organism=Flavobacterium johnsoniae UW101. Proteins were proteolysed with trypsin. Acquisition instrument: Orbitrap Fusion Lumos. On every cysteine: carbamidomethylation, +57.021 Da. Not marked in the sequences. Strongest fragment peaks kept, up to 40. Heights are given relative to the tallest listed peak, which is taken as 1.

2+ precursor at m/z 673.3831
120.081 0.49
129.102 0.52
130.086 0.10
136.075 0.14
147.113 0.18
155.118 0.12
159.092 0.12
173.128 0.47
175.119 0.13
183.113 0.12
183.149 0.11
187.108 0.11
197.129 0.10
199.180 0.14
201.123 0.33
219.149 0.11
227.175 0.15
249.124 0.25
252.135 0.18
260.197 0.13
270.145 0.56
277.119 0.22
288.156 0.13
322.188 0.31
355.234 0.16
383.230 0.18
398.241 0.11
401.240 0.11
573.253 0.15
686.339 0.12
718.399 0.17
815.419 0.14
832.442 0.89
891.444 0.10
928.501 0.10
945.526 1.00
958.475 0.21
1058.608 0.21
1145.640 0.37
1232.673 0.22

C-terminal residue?
Lysine (K).

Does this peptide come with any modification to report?
No modifications to list.

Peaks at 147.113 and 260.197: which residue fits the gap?
Delta = 113.084; match: leucine or isoleucine (L/I) (residue mass 113.084).

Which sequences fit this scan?
LSSIINTDELLK
Confidence in the match: 0.99

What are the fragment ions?
129.10 = y1-18, 130.09 = y1-17, 147.11 = y1, 173.13 = a2, 183.11 = b2-18, 199.18 = int. II-28, 201.12 = b2, 227.18 = int. II, 260.20 = y2, 270.15 = b3-18, 288.16 = b3, 383.23 = b4-18, 401.24 = b4, 718.40 = y6, 815.42 = y7-17, 832.44 = y7, 928.50 = y8-17, 945.53 = y8, 1058.61 = y9, 1145.64 = y10, 1232.67 = y11

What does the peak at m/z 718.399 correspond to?
m/z 718.399 corresponds to y6, i.e. the last 6 residues (TDELLK), charge 1+.

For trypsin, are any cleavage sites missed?
It has none.

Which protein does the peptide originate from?
Rhodanese domain protein (Fjoh_2623, A5FGL9), residues 5 to 16.